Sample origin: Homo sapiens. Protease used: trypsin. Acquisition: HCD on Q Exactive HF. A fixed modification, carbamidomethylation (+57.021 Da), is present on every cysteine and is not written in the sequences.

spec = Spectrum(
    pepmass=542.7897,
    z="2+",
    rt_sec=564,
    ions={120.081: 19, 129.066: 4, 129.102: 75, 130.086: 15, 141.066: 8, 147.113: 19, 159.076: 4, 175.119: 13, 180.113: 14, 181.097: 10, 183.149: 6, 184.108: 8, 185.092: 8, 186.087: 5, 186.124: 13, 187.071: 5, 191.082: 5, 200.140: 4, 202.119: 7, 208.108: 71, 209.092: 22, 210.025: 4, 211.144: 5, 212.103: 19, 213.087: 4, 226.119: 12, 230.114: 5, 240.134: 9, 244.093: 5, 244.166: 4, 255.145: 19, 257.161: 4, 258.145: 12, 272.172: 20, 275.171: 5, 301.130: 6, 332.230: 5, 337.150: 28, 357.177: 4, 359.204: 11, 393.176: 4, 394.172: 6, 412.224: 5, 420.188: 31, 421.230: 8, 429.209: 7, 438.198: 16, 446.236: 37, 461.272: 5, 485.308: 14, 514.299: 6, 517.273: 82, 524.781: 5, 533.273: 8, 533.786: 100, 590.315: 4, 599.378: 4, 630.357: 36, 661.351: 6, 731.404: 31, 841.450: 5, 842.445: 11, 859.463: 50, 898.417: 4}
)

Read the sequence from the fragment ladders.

The precursor, m/z 542.7897 with charge state 2+, has neutral mass 1083.565 Da.

The y series goes from the C-terminus, and its starting value is water plus a proton (19.018):
y1 175.119: +156.101 = R
y2 272.172: +97.053 = P
y3 359.204: +87.032 = S
y4 446.236: +87.032 = S
y5 517.273: +71.037 = A
y6 630.357: +113.084 = L/I
y7 731.404: +101.047 = T
y8 859.463: +128.059 = Q
From the last y ion up to MH+: 225.11 = perhaps P + Q (order unknown)

Partial sequence: {225.11}QTLASSPR. L stands for leucine or isoleucine, which have the same mass.

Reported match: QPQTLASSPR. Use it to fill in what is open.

225.11 Da is QP, whose residues add up to 225.111.
Peptide mass: 1083.567 Da (calculated).

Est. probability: 99%
What each peak is: y1 (175.119); y2 (272.172); y3 (359.204); y4 (446.236); y5 (517.273); y6 (630.357); y7 (731.404); y8 (859.463); b2 (226.119); y2-NH3 (255.145); y4-NH3 (429.209); y8-H2O (841.450); y8-H2O(2+) (421.230); b2-H2O (208.108); b2-NH3 (209.092); b3-NH3 (337.150); b4-NH3 (438.198); p-H2O(2+) (533.786); internal-AS-H2O (141.066); internal-AS (159.076); internal-SP (185.092); internal-QT-CO (202.119); internal-QT-H2O (212.103); internal-QT (230.114)
Another precursor seems to contribute: ADDKETCFAEEGKK (3+, m/z 543.25): y1 (147.113); b2 (187.071); y3 (332.230); y4 (461.272); y5 (590.315); y6 (661.351)